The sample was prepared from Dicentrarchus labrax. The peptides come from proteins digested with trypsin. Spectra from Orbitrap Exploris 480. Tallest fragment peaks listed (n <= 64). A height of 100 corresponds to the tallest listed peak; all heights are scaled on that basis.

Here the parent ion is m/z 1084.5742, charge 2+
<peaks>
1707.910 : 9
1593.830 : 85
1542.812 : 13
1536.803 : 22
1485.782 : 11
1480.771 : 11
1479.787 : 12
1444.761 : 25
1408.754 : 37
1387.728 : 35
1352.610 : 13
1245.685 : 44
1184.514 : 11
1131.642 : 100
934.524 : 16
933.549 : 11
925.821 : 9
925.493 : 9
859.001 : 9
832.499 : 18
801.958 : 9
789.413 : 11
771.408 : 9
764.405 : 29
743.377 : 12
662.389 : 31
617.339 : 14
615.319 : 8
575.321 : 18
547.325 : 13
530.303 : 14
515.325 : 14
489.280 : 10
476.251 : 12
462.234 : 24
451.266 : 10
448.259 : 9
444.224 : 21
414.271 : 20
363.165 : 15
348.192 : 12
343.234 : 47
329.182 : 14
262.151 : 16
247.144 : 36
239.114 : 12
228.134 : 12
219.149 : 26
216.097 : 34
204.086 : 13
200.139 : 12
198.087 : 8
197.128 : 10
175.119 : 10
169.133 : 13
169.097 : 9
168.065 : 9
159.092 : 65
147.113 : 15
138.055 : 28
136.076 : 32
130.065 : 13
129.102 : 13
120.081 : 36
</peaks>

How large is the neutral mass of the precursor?
It is 2167.134 Da, since (m/z − 1.00728) × 2 gives that value.

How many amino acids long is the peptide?
It contains 21 residues.

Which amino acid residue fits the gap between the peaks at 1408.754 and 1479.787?
Spacing 71.033 -> alanine (A), residue mass 71.037.

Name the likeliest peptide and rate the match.
VFTNIGGAYNPTTGIFTAPVK
Estimated probability: 99%

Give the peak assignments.
120.081: imm. F
129.102: y1-18
136.076: imm. Y
147.113: y1
169.097: int(AP)
169.133: int(PV-28)
197.128: int(PV)
198.087: int(TN-18)
200.139: int(NI-28)
216.097: int(TN)
219.149: a2
228.134: int(NI)
247.144: b2
329.182: int(TNI)
343.234: y3
348.192: b3
363.165: int(FTN)
414.271: y4
444.224: b4-18
462.234: b4
476.251: int(FTNI)
515.325: y5
547.325: a5
575.321: b5
615.319: b6-17
662.389: y6
743.377: b8-17
832.499: y8
933.549: y9
1131.642: y11
1245.685: y12
1408.754: y13
1479.787: y14
1536.803: y15
1593.830: y16

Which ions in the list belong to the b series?
b2, b3, b4 and b5.

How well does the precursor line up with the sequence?
The computed m/z is 1084.5730; the error is therefore +1.1 ppm.

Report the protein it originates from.
C1q domain-containing protein (LOC127369262, A0A8C4H1B5), residues 203 to 223.